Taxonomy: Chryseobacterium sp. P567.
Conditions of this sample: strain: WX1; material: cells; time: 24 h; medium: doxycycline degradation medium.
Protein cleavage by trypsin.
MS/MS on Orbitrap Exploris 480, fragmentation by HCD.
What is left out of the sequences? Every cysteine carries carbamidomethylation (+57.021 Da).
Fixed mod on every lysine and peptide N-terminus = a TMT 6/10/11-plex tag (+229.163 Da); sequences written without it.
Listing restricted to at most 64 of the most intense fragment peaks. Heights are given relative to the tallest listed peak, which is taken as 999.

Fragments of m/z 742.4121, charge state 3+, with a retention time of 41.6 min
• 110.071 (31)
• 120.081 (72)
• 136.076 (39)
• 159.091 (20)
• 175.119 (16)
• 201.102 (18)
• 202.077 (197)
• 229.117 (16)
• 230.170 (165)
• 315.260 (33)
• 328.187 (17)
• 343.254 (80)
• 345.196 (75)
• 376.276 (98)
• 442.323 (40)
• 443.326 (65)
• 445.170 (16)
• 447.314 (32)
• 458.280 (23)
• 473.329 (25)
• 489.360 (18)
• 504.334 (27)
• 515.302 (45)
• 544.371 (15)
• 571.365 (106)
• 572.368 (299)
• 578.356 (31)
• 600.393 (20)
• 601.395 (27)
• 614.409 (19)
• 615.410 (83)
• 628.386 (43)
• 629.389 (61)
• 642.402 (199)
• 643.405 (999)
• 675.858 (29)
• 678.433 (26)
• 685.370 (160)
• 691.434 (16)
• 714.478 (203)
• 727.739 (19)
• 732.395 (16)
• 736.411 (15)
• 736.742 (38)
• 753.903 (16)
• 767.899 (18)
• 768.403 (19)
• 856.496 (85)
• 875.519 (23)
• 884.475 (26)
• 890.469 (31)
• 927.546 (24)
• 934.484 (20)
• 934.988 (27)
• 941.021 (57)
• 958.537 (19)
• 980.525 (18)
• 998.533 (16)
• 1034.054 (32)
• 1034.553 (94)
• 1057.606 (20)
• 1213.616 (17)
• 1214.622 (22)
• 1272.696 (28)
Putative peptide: unknown
Neutral mass: 2224.214 Da